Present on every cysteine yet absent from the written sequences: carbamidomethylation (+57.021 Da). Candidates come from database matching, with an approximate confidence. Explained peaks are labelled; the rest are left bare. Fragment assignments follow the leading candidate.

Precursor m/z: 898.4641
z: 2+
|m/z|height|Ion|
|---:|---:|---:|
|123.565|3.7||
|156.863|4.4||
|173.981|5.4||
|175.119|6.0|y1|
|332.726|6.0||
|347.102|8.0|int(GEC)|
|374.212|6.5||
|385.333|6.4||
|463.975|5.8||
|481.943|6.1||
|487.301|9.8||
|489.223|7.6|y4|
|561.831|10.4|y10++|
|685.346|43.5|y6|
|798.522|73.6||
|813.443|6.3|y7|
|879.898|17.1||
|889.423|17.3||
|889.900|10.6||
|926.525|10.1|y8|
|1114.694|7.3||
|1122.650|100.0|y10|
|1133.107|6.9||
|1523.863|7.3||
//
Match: DVGECIPVLKPVPGCR
Estimated confidence: 0.90
Precursor error: +0.9 ppm; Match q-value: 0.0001; Observed mass: 1794.914 Da

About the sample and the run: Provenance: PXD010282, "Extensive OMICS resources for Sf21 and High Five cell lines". The study's record names Spodoptera frugiperda and Trichoplusia ni. Sample conditions: strain: High Five; material: cells; extract: tryptic peptides, high pH reversed-phase prefractionated; method: MaxQuant Andromeda peak list, HCD FTMS. enzyme=trypsin. The software merged each recognised isotope cluster into one peak at charge 1.